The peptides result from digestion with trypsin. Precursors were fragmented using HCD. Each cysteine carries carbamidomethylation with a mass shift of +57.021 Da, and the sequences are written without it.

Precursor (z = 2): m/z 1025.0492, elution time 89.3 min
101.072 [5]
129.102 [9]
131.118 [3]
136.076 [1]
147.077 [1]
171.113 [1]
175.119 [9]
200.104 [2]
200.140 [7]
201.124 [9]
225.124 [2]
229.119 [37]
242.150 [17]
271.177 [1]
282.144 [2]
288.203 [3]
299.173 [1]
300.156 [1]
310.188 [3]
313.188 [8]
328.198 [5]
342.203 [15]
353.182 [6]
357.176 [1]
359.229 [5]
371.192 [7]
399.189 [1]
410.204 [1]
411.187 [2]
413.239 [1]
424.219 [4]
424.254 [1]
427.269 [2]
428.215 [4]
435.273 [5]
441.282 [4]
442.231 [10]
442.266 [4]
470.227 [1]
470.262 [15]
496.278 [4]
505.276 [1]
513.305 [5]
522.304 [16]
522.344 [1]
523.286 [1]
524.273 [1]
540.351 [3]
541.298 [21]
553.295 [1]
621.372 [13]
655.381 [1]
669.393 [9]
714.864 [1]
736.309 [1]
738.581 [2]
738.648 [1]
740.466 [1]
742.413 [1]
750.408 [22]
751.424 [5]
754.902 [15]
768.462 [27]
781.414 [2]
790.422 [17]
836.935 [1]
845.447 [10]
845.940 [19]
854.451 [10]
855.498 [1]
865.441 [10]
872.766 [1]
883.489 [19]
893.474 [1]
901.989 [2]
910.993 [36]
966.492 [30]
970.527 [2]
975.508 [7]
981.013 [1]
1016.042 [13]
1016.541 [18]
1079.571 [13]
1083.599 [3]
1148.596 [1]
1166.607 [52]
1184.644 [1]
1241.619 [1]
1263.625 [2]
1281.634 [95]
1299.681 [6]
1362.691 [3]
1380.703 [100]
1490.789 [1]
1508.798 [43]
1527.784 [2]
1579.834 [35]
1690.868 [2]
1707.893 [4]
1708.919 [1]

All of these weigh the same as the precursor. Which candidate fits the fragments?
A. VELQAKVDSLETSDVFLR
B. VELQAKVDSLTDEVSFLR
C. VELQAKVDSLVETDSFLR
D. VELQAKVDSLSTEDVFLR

B

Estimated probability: 99%
Labelled peaks: y12 (1380.703) | y11 (1281.634) | y10 (1166.607) | y13 (1508.798) | b2 (229.119) | y16++ (910.993) | y14 (1579.834) | y8 (966.492) | b7 (768.462) | y6 (750.408) | b5 (541.298) | b8 (883.489) | y15-NH3++ (845.940) | precursor-NH3++ (1016.541) | y14++ (790.422) | internal LQ (242.150) | y4 (522.304) | b4 (470.262) | y13++ (754.902) | b3 (342.203) | precursor-H2O++ (1016.042) | y9 (1079.571) | y5 (621.372) | y15++ (854.451) | internal ELQA (442.231) | y7 (865.441) | y15-H2O++ (845.447) | a2 (201.124) | b6 (669.393) | y1 (175.119) | internal LQA (313.188) | internal AK (200.140) | internal ELQ (371.192) | y17++ (975.508) | internal ELQ-H2O (353.182) | b12 (1299.681) | a5 (513.305) | y3 (435.273) | internal QAK (328.198) | Imm-Q (101.072) | internal LQAK (441.282) | y15 (1707.893) | a4 (442.266) | y12-H2O (1362.691) | y2 (288.203) | b10 (1083.599) | b14 (1527.784) | y11-H2O (1263.625) | y14-H2O++ (781.414) | internal QA (200.104) | y15-NH3 (1690.868) | b9 (970.527) | internal QAKV (427.269) | y16-H2O++ (901.989) | a7 (740.466) | y4-NH3 (505.276) | a8 (855.498) | b5-H2O (523.286) | y13-H2O (1490.789) | y2-NH3 (271.177) | b11 (1184.644) | y10-H2O (1148.596) | b5-NH3 (524.273) | b13++ (714.864)